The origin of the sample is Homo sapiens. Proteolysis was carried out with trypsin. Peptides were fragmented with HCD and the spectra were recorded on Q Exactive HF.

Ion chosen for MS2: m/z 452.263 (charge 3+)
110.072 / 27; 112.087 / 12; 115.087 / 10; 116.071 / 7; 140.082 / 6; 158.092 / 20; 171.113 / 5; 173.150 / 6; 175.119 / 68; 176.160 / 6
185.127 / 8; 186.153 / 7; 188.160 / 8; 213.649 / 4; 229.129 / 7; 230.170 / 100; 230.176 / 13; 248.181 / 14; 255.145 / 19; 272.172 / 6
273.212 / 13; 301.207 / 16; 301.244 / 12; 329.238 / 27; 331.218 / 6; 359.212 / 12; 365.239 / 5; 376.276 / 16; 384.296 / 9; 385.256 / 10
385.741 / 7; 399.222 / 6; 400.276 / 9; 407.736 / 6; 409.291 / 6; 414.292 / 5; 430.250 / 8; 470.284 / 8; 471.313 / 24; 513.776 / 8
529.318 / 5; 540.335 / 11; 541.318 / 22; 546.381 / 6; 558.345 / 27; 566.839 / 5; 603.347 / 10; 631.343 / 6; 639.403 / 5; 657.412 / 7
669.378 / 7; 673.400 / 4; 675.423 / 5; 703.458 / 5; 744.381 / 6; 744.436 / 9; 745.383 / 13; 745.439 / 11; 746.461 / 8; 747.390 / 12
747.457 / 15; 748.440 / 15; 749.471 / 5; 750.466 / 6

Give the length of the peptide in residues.
Its length is 11 residues.

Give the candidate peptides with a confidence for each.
{"(tmt)-VPDQGAAGVRR": "very strong, 99%"}

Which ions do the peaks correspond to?
immonium R-NH3 (112.087) | y1-NH3 (158.092) | y1 (175.119) | whole tag (230.170) | a1 (301.244) | b1 (329.238) | y2 (331.218) | y8-NH3(2+) (399.222) | y8(2+) (407.736) | y4-NH3 (470.284) | y10(2+) (513.776) | b3 (541.318) | y5 (558.345) | b4 (669.378)